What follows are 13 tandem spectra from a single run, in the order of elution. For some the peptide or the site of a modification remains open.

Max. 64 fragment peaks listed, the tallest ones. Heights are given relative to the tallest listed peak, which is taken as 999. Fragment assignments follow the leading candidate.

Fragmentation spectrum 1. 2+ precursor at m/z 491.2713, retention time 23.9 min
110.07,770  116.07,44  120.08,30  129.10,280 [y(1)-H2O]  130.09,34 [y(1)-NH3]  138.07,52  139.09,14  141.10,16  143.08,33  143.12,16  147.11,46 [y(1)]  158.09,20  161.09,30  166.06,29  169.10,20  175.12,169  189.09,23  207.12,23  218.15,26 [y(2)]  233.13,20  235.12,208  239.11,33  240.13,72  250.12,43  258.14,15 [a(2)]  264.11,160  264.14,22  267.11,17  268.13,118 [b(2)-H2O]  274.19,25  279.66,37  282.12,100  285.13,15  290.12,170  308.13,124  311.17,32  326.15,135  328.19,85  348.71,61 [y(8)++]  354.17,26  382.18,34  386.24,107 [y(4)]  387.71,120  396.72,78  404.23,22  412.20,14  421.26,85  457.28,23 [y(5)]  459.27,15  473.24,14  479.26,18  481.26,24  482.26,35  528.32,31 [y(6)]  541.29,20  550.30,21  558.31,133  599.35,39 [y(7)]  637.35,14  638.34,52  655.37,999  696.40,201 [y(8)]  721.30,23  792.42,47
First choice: EK[Formyl]PAAAPAAK [long shot, 30%] / [Formyl]-EKPAAAPAAK [long shot, 5%] / another sequence or form [likely, 65%]
These differ only in where the modification sits.

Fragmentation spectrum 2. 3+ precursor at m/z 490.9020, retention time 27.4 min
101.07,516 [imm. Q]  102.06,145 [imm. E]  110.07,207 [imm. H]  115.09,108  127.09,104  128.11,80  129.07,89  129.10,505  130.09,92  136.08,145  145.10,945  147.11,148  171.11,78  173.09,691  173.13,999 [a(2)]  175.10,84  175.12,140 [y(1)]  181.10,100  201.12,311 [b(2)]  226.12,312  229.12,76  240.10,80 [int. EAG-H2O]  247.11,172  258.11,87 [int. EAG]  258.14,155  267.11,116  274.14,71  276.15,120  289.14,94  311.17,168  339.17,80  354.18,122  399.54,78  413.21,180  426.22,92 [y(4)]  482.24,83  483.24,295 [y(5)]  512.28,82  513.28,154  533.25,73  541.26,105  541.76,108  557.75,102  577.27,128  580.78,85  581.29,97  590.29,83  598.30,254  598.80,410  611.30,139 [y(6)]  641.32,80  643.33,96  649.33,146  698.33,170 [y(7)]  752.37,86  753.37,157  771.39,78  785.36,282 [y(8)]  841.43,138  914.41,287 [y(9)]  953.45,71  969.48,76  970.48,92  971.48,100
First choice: TVEAGVESSQGGGHR [near certain, 99%]
Calculated monoisotopic mass: 1469.6859 Da | Residues whose order the peaks leave open: T1-V2, E3-V6, G12-H14

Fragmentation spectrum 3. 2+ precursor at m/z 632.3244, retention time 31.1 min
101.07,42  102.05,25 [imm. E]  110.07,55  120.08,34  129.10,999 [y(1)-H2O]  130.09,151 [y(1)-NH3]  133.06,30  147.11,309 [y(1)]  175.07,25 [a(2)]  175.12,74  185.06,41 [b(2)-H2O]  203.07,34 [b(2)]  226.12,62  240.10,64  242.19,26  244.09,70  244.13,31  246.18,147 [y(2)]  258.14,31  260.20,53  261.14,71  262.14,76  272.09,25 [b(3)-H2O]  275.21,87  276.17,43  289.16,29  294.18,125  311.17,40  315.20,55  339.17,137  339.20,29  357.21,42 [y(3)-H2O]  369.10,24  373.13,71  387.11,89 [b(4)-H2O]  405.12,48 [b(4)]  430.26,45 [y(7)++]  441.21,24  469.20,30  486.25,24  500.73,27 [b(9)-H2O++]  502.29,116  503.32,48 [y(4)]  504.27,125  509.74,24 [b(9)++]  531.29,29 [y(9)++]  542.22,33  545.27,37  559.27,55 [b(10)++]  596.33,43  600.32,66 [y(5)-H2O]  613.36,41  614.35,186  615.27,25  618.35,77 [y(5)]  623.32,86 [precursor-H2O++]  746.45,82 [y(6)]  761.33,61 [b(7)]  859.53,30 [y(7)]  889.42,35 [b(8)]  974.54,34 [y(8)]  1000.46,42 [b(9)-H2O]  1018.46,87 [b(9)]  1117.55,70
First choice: [Formyl]-SSSDLKDKEVK [likely, 80%] / another sequence or form [long shot, 20%]

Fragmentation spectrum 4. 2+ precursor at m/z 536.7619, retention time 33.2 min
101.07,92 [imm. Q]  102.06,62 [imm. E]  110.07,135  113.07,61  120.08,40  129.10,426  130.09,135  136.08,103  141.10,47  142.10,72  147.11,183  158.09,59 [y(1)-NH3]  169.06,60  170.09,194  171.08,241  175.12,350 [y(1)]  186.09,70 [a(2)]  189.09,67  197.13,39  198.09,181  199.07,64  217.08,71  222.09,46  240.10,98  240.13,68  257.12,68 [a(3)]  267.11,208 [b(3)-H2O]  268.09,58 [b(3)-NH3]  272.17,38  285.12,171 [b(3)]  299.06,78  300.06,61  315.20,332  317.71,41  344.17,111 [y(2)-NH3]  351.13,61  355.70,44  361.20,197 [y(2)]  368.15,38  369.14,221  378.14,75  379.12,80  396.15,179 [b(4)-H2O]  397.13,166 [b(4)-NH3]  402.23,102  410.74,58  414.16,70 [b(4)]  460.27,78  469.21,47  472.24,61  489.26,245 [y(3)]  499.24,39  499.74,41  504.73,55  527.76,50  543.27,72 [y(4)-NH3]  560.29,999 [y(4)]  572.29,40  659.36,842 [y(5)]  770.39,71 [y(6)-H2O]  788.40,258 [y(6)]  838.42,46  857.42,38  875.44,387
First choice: [Formyl]-ANAEVAQWR [long shot, 30%] / another sequence or form [likely, 70%]

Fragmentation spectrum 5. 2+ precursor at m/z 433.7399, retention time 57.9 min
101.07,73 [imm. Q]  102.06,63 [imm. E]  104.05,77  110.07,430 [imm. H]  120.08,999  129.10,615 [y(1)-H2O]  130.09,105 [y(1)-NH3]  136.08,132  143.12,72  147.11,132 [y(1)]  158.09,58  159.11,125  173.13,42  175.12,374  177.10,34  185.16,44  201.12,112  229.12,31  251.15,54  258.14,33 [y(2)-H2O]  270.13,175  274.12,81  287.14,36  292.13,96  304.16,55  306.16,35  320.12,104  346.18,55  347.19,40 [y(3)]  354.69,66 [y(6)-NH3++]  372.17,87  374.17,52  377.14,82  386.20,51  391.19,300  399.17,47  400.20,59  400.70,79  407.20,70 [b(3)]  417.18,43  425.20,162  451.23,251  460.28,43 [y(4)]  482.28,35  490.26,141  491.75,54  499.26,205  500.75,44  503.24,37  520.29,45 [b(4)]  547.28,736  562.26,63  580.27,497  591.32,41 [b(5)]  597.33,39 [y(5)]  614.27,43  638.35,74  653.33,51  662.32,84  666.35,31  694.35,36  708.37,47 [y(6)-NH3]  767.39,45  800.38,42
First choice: [Formyl]-LQHLAEK [toss-up, 40%] / another sequence or form [toss-up, 60%]

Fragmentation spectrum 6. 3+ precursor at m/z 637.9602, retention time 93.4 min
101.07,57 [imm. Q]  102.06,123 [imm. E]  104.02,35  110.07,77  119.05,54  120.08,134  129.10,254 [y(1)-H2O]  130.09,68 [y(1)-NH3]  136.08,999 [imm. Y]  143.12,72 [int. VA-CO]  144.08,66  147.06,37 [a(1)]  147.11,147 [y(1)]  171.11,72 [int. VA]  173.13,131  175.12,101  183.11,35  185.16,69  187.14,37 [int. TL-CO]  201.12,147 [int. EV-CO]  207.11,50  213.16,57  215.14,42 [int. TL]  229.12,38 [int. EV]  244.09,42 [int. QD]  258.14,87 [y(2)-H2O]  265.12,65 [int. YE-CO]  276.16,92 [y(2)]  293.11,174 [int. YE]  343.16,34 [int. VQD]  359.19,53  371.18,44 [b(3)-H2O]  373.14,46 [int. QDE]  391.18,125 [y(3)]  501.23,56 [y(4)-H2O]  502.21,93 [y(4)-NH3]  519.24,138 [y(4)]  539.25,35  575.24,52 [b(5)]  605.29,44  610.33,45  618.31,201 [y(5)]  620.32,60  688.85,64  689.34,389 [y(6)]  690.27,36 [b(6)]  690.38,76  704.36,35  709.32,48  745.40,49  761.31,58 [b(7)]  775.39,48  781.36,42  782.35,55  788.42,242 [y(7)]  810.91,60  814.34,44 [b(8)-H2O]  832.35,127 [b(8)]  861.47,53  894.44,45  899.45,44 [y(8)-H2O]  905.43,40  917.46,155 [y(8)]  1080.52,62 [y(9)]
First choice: C[Propionamide]TLADDAAYEVAVQDEK [likely, 70%] / another sequence or form [long shot, 30%]

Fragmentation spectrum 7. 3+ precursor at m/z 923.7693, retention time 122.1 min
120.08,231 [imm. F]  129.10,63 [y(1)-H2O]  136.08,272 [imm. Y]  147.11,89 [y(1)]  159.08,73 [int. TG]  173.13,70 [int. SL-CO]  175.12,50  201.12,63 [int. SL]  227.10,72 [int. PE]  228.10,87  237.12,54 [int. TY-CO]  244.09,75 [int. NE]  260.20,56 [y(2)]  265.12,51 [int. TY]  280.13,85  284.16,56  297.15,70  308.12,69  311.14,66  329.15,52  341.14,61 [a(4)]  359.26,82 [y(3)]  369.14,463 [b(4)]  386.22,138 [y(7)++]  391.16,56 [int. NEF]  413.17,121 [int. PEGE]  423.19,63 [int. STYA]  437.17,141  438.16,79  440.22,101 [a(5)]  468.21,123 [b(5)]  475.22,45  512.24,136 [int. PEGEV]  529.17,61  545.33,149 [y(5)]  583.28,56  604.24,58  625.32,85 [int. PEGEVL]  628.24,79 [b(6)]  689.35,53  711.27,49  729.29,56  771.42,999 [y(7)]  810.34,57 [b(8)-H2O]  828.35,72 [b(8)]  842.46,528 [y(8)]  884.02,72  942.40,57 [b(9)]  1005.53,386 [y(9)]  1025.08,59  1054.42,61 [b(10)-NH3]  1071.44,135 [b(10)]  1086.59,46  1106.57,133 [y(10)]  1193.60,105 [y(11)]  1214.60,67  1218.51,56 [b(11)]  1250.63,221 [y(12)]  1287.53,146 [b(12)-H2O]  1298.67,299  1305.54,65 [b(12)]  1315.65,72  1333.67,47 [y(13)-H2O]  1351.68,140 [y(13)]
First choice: VD[Dehydrated]GDVC[Carbamidomethyl]SLNEFSITGSTYAPEGEVLK [toss-up, 45%] / VDGD[Dehydrated]VC[Carbamidomethyl]SLNEFSITGSTYAPEGEVLK [toss-up, 45%]
These differ only in where the modification sits.

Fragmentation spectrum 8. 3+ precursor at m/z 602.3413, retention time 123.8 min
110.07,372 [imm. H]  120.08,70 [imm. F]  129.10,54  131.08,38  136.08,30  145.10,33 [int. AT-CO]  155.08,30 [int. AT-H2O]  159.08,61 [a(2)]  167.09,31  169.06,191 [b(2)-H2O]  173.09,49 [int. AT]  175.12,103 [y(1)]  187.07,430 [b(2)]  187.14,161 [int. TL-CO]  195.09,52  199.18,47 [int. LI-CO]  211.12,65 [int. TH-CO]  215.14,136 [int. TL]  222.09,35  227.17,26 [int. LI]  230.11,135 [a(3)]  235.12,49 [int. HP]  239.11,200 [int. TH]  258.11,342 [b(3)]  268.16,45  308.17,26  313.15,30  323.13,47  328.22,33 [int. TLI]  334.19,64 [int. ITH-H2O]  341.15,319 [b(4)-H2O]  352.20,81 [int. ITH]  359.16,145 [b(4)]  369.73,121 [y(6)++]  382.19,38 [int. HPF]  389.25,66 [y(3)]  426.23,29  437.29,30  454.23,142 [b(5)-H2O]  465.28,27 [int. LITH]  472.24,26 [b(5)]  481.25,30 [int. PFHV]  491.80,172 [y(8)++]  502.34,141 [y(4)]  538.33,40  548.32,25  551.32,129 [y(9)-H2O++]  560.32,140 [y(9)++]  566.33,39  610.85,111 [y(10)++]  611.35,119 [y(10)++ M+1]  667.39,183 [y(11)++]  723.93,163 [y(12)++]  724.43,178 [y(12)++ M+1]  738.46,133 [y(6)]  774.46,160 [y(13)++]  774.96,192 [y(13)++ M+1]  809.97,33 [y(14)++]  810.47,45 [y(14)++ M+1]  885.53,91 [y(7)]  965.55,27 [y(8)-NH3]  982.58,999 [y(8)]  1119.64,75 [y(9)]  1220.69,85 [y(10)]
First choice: [Formyl]-SAATLITHPFHVITLR [very likely, 85%] / another sequence or form [long shot, 15%]
Calculated monoisotopic mass: 1803.9996 Da | Residues whose order the peaks leave open: S1-A2, H11-V12, T14-L15

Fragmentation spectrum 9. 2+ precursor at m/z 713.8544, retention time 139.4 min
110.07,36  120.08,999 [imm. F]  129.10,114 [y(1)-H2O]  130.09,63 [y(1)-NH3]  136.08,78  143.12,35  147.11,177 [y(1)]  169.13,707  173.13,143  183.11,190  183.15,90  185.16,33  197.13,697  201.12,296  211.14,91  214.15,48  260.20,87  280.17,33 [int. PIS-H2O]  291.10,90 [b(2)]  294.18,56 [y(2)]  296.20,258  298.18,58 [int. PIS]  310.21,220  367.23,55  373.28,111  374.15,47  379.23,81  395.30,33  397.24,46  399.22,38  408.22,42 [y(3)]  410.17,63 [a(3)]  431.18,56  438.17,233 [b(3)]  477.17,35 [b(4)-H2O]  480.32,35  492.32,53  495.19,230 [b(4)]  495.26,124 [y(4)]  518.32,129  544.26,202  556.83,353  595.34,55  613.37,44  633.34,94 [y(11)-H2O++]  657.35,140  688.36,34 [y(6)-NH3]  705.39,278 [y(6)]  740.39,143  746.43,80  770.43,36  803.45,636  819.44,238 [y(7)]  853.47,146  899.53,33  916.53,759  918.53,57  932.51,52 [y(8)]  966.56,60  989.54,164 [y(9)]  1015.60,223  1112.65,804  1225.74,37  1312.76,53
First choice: [Formyl]-DFFGINPISNFK [very likely, 85%] / another sequence or form [long shot, 15%]
Calculated monoisotopic mass: 1425.6929 Da | Residues whose order the peaks leave open: D1-F2, P7-I8

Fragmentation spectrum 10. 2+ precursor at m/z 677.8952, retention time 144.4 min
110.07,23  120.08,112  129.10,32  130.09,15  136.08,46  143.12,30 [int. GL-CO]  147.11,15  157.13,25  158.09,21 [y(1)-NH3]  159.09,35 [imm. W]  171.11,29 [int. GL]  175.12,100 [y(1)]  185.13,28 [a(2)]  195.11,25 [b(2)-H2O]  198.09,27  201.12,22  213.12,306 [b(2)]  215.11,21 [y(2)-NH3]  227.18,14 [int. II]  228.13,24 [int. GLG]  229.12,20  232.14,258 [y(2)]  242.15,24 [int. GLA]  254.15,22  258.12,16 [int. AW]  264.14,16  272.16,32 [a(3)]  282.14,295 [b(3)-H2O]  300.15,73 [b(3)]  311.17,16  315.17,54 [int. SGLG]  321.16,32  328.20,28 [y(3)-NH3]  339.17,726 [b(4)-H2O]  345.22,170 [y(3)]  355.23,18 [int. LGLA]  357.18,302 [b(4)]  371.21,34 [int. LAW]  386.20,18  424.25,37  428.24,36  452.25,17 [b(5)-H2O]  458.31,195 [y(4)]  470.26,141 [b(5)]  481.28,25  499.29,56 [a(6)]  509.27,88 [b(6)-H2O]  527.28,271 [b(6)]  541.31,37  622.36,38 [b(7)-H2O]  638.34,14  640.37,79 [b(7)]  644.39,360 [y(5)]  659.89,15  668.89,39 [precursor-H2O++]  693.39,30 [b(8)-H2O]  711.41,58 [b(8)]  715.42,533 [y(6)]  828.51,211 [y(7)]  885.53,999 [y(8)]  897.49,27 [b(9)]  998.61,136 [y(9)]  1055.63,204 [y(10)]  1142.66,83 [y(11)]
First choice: [Formyl]-IASGLGLAWIIGR [very likely, 90%]
Calculated monoisotopic mass: 1353.7769 Da | Residues whose order the peaks leave open: I1-A2

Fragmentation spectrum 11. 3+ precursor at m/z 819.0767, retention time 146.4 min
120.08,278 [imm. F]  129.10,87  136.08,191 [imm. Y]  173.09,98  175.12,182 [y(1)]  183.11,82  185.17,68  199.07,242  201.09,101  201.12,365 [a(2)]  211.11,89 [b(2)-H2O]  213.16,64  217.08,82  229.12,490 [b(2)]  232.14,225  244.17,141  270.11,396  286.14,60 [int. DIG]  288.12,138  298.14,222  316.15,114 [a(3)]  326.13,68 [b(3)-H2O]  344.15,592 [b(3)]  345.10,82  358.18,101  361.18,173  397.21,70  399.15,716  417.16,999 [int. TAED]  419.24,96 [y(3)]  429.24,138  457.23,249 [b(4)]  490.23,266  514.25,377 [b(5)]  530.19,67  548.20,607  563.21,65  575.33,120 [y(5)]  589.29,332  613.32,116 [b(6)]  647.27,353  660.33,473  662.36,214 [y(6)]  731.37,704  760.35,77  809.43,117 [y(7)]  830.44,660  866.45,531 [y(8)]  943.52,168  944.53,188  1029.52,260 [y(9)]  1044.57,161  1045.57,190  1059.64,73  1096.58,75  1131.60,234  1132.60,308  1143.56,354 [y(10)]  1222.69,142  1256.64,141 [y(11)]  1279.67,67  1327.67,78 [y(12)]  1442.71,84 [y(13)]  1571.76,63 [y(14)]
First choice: [Formyl]-TVDIGVVTAEDALNYGFSGVMLR [very likely, 85%] / another sequence or form [long shot, 15%]
Calculated monoisotopic mass: 2454.2101 Da | Residues whose order the peaks leave open: T1-V2, V7-A9, G19-V20, M21-L22

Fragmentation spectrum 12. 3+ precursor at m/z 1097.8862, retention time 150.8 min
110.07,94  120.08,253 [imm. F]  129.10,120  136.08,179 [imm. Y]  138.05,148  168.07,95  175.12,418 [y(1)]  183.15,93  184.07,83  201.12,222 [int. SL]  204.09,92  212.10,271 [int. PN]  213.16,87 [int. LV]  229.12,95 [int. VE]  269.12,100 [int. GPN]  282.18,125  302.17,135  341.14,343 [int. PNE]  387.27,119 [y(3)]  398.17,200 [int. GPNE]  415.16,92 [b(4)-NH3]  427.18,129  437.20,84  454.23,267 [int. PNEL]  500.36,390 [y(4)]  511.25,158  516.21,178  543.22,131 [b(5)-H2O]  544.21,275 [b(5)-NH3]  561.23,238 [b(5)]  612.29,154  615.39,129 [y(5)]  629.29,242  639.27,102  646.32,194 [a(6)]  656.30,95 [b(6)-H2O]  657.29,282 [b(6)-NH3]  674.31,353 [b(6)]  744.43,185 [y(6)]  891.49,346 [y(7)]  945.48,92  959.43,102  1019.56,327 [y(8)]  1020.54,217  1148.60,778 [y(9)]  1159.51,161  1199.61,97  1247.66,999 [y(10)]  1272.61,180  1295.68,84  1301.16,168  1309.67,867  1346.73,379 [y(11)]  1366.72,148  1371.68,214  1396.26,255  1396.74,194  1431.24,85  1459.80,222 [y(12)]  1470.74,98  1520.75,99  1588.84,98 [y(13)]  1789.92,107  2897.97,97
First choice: YGPNELPTEEGKSLWELVVEQFEDLLVR isolated at M+2 [very likely, 90%]
Calculated monoisotopic mass: 3288.6554 Da | Residues whose order the peaks leave open: Y1-E5, P7-W15, L26-V27

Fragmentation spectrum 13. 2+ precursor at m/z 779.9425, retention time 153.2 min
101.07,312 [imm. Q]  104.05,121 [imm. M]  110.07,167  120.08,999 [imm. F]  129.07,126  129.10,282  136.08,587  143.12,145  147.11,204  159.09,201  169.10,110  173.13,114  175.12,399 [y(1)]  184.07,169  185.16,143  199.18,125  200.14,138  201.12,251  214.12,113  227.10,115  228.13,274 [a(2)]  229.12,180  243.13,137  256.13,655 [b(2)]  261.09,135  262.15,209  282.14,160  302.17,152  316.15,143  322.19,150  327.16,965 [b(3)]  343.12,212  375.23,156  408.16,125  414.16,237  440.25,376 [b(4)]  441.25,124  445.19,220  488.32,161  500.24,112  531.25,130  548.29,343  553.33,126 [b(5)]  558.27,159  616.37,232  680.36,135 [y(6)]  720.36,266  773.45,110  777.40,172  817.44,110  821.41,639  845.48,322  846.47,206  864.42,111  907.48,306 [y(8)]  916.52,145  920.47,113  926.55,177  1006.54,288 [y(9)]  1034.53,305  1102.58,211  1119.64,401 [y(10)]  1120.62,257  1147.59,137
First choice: [Formyl]-VQAILVNIFGGIMR [very likely, 90%]
Calculated monoisotopic mass: 1557.8701 Da | Residues whose order the peaks leave open: V1-Q2, N7-I8, F9-M13

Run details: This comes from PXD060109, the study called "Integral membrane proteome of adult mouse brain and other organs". organism=Mus musculus. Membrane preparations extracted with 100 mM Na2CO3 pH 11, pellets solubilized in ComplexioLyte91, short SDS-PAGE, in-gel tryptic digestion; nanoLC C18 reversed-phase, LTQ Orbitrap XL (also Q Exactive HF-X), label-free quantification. The sample: genotype: wild type; material: skeletal muscle; extract: integral membrane fraction (carbonate-extracted); time: adult. The peptides come from proteins digested with trypsin.